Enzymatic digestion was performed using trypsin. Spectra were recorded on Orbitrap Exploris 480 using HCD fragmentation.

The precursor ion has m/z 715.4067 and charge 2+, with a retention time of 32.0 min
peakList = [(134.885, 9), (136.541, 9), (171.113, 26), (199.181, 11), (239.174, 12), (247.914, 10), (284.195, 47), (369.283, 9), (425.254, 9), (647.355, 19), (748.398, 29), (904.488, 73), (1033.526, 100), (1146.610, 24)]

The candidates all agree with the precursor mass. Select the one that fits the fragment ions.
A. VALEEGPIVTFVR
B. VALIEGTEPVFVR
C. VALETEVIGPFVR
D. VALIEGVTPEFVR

Option D. Totals of matched b and y ions: 3 for A, 5 for B, 3 for C and 7 for D.

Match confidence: near certain
Peak labels: 647.355 = y5, 748.398 = y6, 904.488 = y8, 1033.526 = y9, 1146.610 = y10, 171.113 = b2, 284.195 = b3